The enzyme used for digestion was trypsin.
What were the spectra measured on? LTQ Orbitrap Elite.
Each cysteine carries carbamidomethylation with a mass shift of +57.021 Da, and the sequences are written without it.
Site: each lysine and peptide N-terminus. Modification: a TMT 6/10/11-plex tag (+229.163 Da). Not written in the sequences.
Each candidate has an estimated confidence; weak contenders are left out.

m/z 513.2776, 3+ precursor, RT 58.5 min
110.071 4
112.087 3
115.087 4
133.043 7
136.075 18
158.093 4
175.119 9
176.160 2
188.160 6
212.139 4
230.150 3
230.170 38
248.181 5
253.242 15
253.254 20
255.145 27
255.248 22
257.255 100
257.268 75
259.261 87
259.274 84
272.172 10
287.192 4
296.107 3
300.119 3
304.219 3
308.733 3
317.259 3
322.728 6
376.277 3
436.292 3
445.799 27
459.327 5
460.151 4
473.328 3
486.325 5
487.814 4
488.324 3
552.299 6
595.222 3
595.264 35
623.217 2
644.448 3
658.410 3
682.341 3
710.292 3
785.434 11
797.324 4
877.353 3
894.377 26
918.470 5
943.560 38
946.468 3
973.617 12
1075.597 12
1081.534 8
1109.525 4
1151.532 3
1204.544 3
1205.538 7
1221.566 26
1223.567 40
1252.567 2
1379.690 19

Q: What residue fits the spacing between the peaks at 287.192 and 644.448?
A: Delta = 357.256; match: lysine (K) with a TMT 6/10/11-plex tag (residue mass 357.258).

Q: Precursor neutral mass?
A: Neutral mass = 3 × (m/z − 1.00728) = 1536.811 Da.

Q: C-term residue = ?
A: Arginine, i.e. R.

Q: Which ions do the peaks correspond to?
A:
- y1, 175.119
- y2, 272.172
- y4, 595.264
- y5, 710.292
- y6, 797.324
- y7, 894.377
- b1, 287.192
- b2, 644.448
- b2 2+, 322.728
- b5, 943.560
- b6 2+, 552.299
- y1-NH3, 158.093
- y2-NH3, 255.145
- y7-NH3, 877.353
- int(PSD), 300.119
- int(PSDC), 460.151
- int(PSDCY), 623.217
- imm(R-NH3), 112.087
- imm(C(cam)), 133.043
- imm(Y), 136.075
- whole tag, 230.170

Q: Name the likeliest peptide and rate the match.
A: {"GKPSDCYPR": "firm"}

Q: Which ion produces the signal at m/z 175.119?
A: m/z 175.119 corresponds to y1, i.e. the last residue (R), charge 1+.

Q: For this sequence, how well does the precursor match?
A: The calculated m/z is 513.2781, so the error is -1.0 ppm.

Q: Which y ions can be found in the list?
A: y1, y2, y4, y5, y6 and y7.